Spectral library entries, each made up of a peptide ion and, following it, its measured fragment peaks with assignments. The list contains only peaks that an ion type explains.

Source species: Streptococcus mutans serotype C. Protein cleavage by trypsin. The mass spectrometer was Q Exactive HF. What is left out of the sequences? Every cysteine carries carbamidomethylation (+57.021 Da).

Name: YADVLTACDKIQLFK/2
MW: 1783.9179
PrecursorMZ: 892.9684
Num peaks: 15
129.1024 38 y1-H2O+
130.0864 17 y1-NH3+
136.0753 53 immonium Y
147.1127 29 y1+
207.1119 9 a2+
235.1077 16 b2+
286.1406 15 ADV internal
294.1808 16 y2+
350.1344 100 b3+
421.2087 16 a4+
449.1986 12 b4+
1051.5646 11 y8+
1122.5811 32 y9+
1223.6479 56 y10+
1336.7169 16 y11+
P(correct): 99%

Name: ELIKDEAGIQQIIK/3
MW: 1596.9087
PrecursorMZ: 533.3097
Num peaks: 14
129.1021 100 y1-H2O+
130.0860 29 y1-NH3+
147.1127 41 y1+
215.1382 23 a2+
225.1236 6 b2-H2O+
260.1967 17 y2+
501.3352 8 y4+
612.3732 32 y5-NH3+
629.4019 31 y5+
661.3563 6 b12-NH3++
710.3729 23 b6-H2O+
742.4810 5 y6+
799.5026 16 y7+
838.4269 6 b8-H2O+
P(correct): 99%